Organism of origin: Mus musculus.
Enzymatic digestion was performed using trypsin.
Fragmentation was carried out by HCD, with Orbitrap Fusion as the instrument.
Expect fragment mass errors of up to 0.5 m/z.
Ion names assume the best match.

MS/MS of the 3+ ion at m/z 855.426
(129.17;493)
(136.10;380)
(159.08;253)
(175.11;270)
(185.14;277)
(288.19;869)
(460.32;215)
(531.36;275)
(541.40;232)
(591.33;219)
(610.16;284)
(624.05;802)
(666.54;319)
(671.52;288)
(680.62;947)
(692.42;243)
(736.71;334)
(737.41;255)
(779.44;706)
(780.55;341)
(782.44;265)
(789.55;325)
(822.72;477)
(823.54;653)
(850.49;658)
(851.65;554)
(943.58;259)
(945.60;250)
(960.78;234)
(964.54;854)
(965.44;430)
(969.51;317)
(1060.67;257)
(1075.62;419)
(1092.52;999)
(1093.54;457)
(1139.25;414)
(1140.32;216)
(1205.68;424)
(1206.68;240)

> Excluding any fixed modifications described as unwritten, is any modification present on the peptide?
No modifications to list.

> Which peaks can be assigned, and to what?
y1: 175.11
y2: 288.19
y4: 460.32
y5: 591.33
y6: 692.42
y7: 779.44
y8: 850.49
y9: 964.54
y10: 1092.52
y11: 1205.68
b7: 782.44
b9: 1060.67
b11++: 624.05
b12++: 680.62
b13++: 736.71
b21++: 1139.25
b12-H2O++: 671.52
a1: 129.17
y7 M+1: 780.55
y9 M+1: 965.44
y10 M+1: 1093.54
y11 M+1: 1206.68

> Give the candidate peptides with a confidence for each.
REKPSPSMFGELLQNASTMGDLR [99%]

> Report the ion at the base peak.
The peak at m/z 1092.52 is y10: the last 10 residues (QNASTMGDLR), charge 1+.

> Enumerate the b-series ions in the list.
b7, b9, b11, b12, b13 and b21.